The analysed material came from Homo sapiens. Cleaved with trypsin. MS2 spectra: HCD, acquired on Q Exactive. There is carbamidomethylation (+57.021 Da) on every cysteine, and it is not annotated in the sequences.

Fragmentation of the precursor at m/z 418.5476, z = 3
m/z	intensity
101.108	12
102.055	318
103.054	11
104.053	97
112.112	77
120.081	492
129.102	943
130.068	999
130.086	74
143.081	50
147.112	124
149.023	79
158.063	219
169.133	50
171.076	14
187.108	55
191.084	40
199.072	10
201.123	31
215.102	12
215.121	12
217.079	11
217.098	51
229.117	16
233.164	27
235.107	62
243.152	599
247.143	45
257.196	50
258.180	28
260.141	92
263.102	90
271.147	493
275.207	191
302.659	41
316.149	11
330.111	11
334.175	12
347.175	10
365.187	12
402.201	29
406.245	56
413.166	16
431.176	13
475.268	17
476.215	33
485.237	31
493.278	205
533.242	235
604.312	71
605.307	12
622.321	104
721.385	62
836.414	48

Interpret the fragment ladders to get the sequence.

The precursor has m/z 418.5476 and charge 3+, which gives a neutral mass of 1252.621 Da.

The y series is read from the C-terminus and starts from water plus a proton (19.018):
y1 147.112: +128.094 = K
y2 275.207: +128.095 = K
y3 406.245: +131.038 = M
y4 493.278: +87.033 = S
y5 622.321: +129.043 = E
y6 721.385: +99.064 = V
y7 836.414: +115.029 = D
Last y ion to whole peptide (MH+): 417.21 = a gap (residues unknown)

b ions: N-terminus first, starting mass one proton (1.007):
b1 158.063: +157.056 = M with the terminal +26.02
b2 271.147: +113.084 = L/I
b4 533.242: +262.095 = a mass that would fit D + F, or M + M

The complement of y 836.414 lies 147.07 from b 271.147: F

The match is [Delta:H(2)C(2)]-MIFDVESMKK (calculated mass 1252.620 Da). The ladders do not distinguish L from I.

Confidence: 90%
Annotation: imm(K) 101.108, imm(E) 102.055, imm(M) 104.053, imm(F) 120.081, y1-H2O 129.102, a1 130.068, y1-NH3 130.086, y1 147.112, b1 158.063, internal DV-CO 187.108, internal ES-H2O 199.072, internal VE-CO 201.123, internal DV 215.102, internal ES 217.079, internal VE 229.117, internal FD-CO 235.107, a2 243.152, y4^2+ 247.143, y2-H2O 257.196, y2-NH3 258.180, internal MK 260.141, internal FD 263.102, b2 271.147, y2 275.207, y5-H2O^2+ 302.659, internal VES 316.149, internal SMK 347.175, y3 406.245, internal DVES 431.176, y4-H2O 475.268, internal ESMK 476.215, y4 493.278, b4 533.242, y5-H2O 604.312, y5 622.321, y6 721.385, y7 836.414